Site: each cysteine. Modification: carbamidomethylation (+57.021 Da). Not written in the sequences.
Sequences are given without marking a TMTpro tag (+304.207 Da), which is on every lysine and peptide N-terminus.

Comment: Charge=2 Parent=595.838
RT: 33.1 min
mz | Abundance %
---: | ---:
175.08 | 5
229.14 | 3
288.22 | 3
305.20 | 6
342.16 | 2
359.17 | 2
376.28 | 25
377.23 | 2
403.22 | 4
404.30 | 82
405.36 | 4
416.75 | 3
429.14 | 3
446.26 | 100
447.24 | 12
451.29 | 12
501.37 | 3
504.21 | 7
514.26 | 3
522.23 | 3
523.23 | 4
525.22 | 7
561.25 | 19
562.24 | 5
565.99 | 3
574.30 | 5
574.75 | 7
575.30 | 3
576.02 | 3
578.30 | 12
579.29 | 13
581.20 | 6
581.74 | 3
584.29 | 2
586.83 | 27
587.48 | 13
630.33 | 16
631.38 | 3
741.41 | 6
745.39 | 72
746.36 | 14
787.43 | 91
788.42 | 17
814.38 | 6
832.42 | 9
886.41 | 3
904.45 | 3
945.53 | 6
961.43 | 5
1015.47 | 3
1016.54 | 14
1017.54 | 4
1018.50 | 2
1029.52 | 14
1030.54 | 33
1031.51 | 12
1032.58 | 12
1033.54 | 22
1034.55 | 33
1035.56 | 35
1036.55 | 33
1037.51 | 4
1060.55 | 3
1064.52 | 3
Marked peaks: 175.08: y_1 +R, 359.17: y_3 +LA, 446.26: y_4 +S, 561.25: y_5 +D, 787.43: y_7 +PE, 404.30: b_1 +V, 501.37: b_2 +P, 630.33: b_3 +E, 745.39: b_4 +D, 832.42: b_5 +S, 945.53: b_6 +L, 1016.54: b_7 +A, 229.14: y_2-17, 342.16: y_3-17, 429.14: y_4-17, 814.38: b_5-18, 376.28: a_1, 586.83: parent-18^2, 405.36: b_1+i, 447.24: y_4+i, 562.24: y_5+i, 631.38: b_3+i, 746.36: b_4+i, 788.42: y_7+i, 1017.54: b_7+i
Sequence: VPEDSLAR - 0.99
Chemical formula: C45[13C]7H88N12[15N]2O17 | Bond coverage: 7 of 7 | Observed mass: 1189.661 Da | Order not shown by the fragments: none

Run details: Species of origin: Homo sapiens. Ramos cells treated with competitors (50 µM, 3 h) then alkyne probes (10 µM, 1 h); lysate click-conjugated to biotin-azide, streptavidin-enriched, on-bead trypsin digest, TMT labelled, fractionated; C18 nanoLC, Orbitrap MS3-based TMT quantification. Sample details: strain: Ramos; material: cells; extract: streptavidin enrichment of probe-labelled proteins (protein-directed ABPP); method: TMT multiplex, MS3, Orbitrap; multiplexed conditions: DMSO or competitors FWG-1A, FWG-1B, FWG-2A, FWG-2B (50 µM, 3 h) followed by alkyne probes FWG-3A, FWG-3B, FWG-4A, FWG-4B (10 µM, 1 h); fraction: 04. Proteins were cut into peptides with trypsin. Fragmentation mode: CID. The fragment scans are low resolution (about ±0.5 m/z).